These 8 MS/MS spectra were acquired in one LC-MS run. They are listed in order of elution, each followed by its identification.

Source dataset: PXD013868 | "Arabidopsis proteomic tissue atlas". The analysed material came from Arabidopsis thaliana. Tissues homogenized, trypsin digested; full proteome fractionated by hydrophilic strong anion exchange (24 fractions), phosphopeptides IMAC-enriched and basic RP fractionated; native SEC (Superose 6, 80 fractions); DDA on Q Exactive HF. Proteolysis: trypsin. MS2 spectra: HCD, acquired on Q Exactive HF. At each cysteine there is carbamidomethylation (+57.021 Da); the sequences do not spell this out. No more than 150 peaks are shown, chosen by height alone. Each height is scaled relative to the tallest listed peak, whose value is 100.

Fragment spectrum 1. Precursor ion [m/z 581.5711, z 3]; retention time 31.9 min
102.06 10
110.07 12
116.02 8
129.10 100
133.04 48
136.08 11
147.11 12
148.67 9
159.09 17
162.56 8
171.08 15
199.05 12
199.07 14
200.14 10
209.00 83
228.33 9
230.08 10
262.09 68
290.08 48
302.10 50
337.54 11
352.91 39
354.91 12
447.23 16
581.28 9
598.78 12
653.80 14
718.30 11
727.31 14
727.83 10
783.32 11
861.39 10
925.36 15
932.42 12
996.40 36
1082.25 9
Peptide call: CEEEAKADSEM(+15.99)WNK 90%
Fragment assignments: 129.10 = y_1-H2O, 262.09 = a_2, 290.08 = b_2, 133.04 = a_1, 996.40 = y_8, 159.09 = imm W, 447.23 = y_3, 925.36 = y_7, 727.31 = y_12 2+, 653.80 = y_11-H2O 2+, 147.11 = y_1, 718.30 = y_12-H2O 2+, 783.32 = y_13-NH3 2+, 102.06 = imm E

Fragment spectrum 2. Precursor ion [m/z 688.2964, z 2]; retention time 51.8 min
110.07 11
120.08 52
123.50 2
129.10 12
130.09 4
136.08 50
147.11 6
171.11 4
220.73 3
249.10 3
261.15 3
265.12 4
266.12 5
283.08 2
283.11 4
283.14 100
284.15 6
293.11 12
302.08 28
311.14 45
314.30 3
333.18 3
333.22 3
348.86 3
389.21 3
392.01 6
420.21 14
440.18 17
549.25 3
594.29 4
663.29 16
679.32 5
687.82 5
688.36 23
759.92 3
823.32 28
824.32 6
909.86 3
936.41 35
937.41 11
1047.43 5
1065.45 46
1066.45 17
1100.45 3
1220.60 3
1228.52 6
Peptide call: FYELCNESGEK 99%
Fragment assignments: 283.14 = a_2, 120.08 = imm F, 136.08 = imm Y, 1065.45 = y_9, 311.14 = b_2, 936.41 = y_8, 823.32 = y_7, 1066.45 = y_9 13C, 440.18 = b_3, 663.29 = y_6, 420.21 = y_4, 293.11 = internal YE, 129.10 = y_1-H2O, 937.41 = y_8 13C, 824.32 = y_7 13C, 1228.52 = y_10, 284.15 = a_2 13C, 147.11 = y_1, 1047.43 = y_9-H2O, 266.12 = y_5-H2O 2+, 130.09 = y_1-NH3, 265.12 = internal YE-CO, 333.18 = y_3, 549.25 = y_5

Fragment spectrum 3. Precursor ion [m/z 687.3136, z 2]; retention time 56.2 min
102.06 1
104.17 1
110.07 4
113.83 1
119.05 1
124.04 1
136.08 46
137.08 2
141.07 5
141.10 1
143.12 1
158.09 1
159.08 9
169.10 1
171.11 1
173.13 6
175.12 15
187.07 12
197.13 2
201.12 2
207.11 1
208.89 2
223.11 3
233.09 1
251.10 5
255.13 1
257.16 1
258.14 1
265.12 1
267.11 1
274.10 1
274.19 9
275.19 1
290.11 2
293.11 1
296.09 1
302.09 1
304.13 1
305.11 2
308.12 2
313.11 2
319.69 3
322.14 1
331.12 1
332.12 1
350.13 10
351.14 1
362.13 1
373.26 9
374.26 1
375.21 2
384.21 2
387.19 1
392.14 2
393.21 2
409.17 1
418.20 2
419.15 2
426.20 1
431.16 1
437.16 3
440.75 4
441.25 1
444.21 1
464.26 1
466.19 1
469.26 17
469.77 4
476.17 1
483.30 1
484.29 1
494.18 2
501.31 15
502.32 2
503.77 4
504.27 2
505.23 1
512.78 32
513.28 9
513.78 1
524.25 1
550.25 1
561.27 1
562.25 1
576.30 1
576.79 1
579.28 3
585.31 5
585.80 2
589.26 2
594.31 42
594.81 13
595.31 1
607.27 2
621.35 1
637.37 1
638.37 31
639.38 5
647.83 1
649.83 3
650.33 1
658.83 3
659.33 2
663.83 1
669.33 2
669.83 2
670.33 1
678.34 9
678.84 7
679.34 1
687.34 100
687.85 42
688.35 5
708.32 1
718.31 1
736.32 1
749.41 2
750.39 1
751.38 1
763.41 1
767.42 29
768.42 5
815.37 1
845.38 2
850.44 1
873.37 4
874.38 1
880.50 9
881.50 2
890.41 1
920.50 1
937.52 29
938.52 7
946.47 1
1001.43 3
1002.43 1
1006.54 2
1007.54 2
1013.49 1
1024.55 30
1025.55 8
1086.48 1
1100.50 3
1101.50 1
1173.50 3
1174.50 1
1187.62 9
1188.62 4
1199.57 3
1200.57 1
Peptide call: EKYTGSEESSTR 90%
Fragment assignments: 136.08 = imm Y, 175.12 = y_1, 579.28 = b_5, 137.08 = imm Y 13C, 393.21 = a_3, 505.23 = b_4-NH3, 561.27 = b_5-H2O, 562.25 = b_5-NH3, 258.14 = b_2, 102.06 = a_1, 158.09 = y_1-NH3, 708.32 = y_6

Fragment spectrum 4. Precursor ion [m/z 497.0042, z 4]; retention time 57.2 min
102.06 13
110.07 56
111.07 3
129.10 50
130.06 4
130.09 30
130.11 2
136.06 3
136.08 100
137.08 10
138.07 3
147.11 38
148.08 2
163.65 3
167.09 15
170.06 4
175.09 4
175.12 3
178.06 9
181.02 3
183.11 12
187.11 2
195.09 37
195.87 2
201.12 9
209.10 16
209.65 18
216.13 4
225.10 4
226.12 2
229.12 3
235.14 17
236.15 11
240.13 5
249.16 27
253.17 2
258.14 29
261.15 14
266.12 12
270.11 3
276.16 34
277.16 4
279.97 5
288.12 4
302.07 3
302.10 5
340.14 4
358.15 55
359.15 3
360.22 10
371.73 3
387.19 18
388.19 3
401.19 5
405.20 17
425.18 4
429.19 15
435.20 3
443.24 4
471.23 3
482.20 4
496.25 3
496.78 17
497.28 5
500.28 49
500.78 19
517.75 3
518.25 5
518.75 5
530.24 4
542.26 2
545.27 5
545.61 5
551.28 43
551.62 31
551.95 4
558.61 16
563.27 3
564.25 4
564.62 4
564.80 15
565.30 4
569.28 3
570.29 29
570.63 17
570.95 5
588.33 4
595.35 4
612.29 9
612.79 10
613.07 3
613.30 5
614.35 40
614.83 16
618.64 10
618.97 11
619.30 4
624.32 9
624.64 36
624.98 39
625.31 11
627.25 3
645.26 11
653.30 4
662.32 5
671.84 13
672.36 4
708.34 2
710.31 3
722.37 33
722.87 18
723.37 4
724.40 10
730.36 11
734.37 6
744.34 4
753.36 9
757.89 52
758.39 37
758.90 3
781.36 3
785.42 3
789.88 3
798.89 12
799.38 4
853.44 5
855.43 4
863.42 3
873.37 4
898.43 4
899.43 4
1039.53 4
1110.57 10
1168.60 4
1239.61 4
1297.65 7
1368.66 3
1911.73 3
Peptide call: IYGHATDVEIRPLDEEK 99%
Fragment assignments: 136.08 = imm Y, 110.07 = imm H, 358.15 = internal YGH, 757.89 = y_13 2+, 129.10 = y_1-H2O, 500.28 = y_8 2+, 551.28 = y_14 3+, 624.98 = y_16 3+ 13C, 147.11 = y_1, 758.39 = y_13 2+ 13C, 195.09 = internal GH, 624.64 = y_16 3+, 276.16 = y_2, 722.37 = y_12 2+, 551.62 = y_14 3+ 13C, 130.09 = y_1-NH3, 570.29 = y_15 3+, 258.14 = y_2-H2O, 249.16 = a_2, 500.78 = y_8 2+ 13C, 722.87 = y_12 2+ 13C, 387.19 = y_3-H2O, 405.20 = y_3, 570.63 = y_15 3+ 13C, 209.10 = internal HA, 564.80 = y_9 2+, 429.19 = internal YGHA, 167.09 = internal GH-CO, 102.06 = imm E, 671.84 = y_11 2+, 266.12 = internal GHA, 625.31 = y_16 3+ 13C2, 730.36 = y_6, 1110.57 = y_9-H2O, 137.08 = imm Y 13C, 201.12 = internal VE-CO, 551.95 = y_14 3+ 13C2, 425.18 = internal HATD, 443.24 = a_4, 277.16 = y_2 13C, 855.43 = b_15 2+, 565.30 = y_9 2+ 13C, 288.12 = internal ATD, 229.12 = internal VE, 359.15 = internal YGH 13C, 471.23 = b_4, 111.07 = imm H 13C, 270.11 = internal ATD-H2O, 758.90 = y_13 2+ 13C2, 388.19 = y_3-H2O 13C, 130.11 = y_1-H2O 13C

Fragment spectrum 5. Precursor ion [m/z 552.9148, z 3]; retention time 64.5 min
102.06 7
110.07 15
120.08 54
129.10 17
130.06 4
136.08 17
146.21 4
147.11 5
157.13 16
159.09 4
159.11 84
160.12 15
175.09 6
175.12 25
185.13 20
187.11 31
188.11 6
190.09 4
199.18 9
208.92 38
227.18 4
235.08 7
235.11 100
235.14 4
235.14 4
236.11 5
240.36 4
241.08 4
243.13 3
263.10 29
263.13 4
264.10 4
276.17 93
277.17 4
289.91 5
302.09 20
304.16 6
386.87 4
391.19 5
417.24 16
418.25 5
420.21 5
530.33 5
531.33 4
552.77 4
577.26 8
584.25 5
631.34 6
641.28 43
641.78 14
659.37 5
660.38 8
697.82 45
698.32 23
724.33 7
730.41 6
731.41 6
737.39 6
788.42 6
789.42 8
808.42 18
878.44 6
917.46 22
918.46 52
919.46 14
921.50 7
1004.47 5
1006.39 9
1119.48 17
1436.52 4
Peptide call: DFINGRDDFADDTR 99%
Fragment assignments: 235.11 = a_2, 276.17 = y_2, 120.08 = imm F, 697.82 = y_12 2+, 641.28 = y_11 2+, 263.10 = b_2, 175.12 = y_1, 698.32 = y_12 2+ 13C, 641.78 = y_11 2+ 13C, 577.26 = y_5, 724.33 = y_6, 391.19 = y_3, 584.25 = y_10 2+, 236.11 = a_2 13C, 277.17 = y_2 13C
Probably co-isolated: SVEEEILER (2+), giving 187.11 = b_2, 304.16 = y_2, 417.24 = y_3, 530.33 = y_4, 659.37 = y_5, 917.46 = y_7

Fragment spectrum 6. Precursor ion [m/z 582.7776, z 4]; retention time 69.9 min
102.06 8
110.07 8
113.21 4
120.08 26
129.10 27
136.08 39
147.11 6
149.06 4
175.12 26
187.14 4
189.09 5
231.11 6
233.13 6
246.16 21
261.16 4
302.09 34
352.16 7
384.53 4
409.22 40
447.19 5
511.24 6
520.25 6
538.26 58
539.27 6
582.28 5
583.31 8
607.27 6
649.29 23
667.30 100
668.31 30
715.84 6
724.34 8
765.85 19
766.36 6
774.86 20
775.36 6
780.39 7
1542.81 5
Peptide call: VDHKFDMKPYGETIEEYAR 90%
Fragment assignments: 667.30 = y_5, 538.26 = y_4, 409.22 = y_3, 136.08 = imm Y, 668.31 = y_5 13C, 175.12 = y_1, 120.08 = imm F, 649.29 = y_5-H2O, 246.16 = y_2, 774.86 = b_13 2+, 765.85 = b_13-H2O 2+, 102.06 = imm E, 724.34 = b_12 2+, 110.07 = imm H, 352.16 = b_3, 780.39 = y_6, 775.36 = b_13 2+ 13C, 539.27 = y_4 13C, 607.27 = y_10-NH3 2+, 766.36 = b_13-H2O 2+ 13C, 520.25 = y_4-H2O, 447.19 = internal PYGE

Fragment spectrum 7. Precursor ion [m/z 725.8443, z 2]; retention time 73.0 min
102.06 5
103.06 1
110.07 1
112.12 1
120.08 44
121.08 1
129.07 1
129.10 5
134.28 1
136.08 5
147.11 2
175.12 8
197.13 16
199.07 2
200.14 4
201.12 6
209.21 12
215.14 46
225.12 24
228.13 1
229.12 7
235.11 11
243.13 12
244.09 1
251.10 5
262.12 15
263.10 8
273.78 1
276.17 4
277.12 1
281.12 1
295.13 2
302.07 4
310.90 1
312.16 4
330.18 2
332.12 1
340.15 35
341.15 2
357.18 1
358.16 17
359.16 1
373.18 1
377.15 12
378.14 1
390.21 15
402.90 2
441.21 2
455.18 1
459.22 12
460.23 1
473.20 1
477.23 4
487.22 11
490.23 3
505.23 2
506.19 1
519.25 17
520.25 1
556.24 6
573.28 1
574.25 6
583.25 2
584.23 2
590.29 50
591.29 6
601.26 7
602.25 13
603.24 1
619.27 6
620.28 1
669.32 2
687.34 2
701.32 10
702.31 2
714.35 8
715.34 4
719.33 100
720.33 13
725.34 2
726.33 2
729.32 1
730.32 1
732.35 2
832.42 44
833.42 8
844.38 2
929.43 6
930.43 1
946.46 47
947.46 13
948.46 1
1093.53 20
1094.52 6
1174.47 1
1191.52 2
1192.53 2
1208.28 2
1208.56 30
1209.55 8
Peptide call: ELDFNIEAENTR 99%
Fragment assignments: 719.33 = y_6, 590.29 = y_5, 946.46 = y_8, 215.14 = a_2, 120.08 = imm F, 832.42 = y_7, 340.15 = b_3-H2O, 1208.56 = y_10, 225.12 = b_2-H2O, 1093.53 = y_9, 358.16 = b_3, 519.25 = y_4, 390.21 = y_3, 262.12 = internal FN, 720.33 = y_6 13C, 602.25 = b_5-NH3, 947.46 = y_8 13C, 243.13 = b_2, 377.15 = internal DFN, 487.22 = b_4-H2O, 235.11 = internal DF-CO, 701.32 = y_6-H2O, 175.12 = y_1, 833.42 = y_7 13C, 263.10 = internal DF, 714.35 = b_6-H2O, 601.26 = b_5-H2O, 229.12 = internal LD, 619.27 = b_5, 929.43 = y_8-NH3, 201.12 = internal LD-CO, 591.29 = y_5 13C, 102.06 = a_1, 477.23 = a_4, 200.14 = internal NI-CO, 276.17 = y_2, 490.23 = internal LDFN, 732.35 = b_6, 341.15 = b_3-H2O 13C, 702.31 = y_6-NH3, 1192.53 = y_10-NH3 13C, 505.23 = b_4, 1191.52 = y_10-NH3, 844.38 = b_7-NH3, 930.43 = y_8-NH3 13C, 357.18 = internal NIE, 228.13 = internal NI, 121.08 = imm F 13C, 948.46 = y_8 13C2, 620.28 = b_5 13C, 373.18 = y_3-NH3, 244.09 = internal EN

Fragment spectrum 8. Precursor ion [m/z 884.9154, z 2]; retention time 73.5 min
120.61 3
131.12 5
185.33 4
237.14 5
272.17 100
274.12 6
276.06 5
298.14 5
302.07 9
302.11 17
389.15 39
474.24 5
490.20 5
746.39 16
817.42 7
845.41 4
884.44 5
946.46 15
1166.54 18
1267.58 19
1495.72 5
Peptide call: LCDITGYEAPYVDPR 99%
Fragment assignments: 272.17 = y_2, 389.15 = b_3, 1166.54 = y_10, 746.39 = y_6, 946.46 = y_8, 817.42 = y_7, 274.12 = b_2, 1495.72 = y_13, 298.14 = internal EAP, 276.06 = internal CD